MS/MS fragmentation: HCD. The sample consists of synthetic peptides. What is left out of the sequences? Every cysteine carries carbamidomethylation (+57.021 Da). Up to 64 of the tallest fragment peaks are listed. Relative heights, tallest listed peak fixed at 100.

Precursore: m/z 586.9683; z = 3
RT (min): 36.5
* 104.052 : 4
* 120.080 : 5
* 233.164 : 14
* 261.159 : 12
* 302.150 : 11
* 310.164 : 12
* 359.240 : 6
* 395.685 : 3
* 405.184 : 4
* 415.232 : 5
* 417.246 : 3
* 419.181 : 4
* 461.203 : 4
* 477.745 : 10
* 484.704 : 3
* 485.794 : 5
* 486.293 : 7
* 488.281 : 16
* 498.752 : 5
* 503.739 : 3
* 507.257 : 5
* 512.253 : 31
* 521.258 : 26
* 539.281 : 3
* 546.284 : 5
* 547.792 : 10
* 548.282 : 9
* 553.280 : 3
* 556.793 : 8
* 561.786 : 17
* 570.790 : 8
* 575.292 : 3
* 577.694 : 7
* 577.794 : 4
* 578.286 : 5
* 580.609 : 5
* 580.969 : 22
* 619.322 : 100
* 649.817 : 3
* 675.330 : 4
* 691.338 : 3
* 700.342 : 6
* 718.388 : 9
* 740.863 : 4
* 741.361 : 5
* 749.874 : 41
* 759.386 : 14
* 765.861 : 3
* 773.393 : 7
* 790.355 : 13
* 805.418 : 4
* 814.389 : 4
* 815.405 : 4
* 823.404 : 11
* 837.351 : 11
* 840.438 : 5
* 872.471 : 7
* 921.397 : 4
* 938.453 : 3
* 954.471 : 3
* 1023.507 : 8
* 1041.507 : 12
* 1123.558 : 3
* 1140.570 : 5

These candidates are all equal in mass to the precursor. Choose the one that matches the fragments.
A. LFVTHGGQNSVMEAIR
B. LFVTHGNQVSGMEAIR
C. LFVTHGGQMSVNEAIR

The peptide is LFVTHGGQNSVMEAIR (A). b and y ions that find a matching peak: 18 for A, 11 for B and 8 for C.

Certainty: firm
Assigned peaks: y3 +AIR 359.240, y4 +E 488.281, y5 +M 619.322, y5²⁺ 310.164, y6 +V 718.388, y7 +S 805.418, y12²⁺ 649.817, y13²⁺ +T 700.342, y14²⁺ +V 749.874, y15²⁺ +F 823.404, b2 +LF 261.159, b8 840.438, b9 +N 954.471, b9²⁺ 477.745, b10 +S 1041.507, b10²⁺ 521.258, b11 +V 1140.570, b11²⁺ 570.790, y13-H2O²⁺ 691.338, y14-H2O²⁺ 740.863, y14-NH3²⁺ 741.361, y15-H2O²⁺ 814.389, b10-H2O 1023.507, b10-H2O²⁺ 512.253, b11-NH3 1123.558, b11-H2O²⁺ 561.786, a2 233.164, prec-H2O³⁺ 580.969, immonium M 104.052, immonium F 120.080
Apparently also in the isolation window: GDLMHDPAMDEELER, charge 3, m/z 586.59; its peaks: y3 417.246, y4 546.284, y5 675.330, y6 790.355, b8 837.351, y7 921.397